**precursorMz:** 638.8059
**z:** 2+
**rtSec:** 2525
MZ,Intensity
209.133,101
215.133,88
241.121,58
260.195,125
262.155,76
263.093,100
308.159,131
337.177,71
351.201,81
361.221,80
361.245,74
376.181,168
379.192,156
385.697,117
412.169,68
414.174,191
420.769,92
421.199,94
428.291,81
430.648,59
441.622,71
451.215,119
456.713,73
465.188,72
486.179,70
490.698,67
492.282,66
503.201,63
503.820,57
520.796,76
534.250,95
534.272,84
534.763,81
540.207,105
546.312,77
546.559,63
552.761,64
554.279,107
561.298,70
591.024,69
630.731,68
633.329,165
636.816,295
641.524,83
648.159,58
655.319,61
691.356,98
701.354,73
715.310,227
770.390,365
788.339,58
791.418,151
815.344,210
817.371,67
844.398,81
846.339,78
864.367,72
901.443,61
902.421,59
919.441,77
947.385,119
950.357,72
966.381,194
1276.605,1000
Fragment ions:
633.329  y6
770.390  y7 +H
385.697  y7(2+)
901.443  y8 +M
451.215  y8(2+)
376.181  b3 +FDL
788.339  b7
308.159  y6-18(2+)
1276.605  precursor
Ranking:
* FDLMHSGNSIR	0.60

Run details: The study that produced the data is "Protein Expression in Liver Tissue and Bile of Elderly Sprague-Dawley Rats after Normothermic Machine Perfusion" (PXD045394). Sample: Rattus norvegicus. Recorded for this sample: strain: Sprague-Dawley; material: liver tissue. The digestion used trypsin. The mass spectrometer used for acquisition was impact II.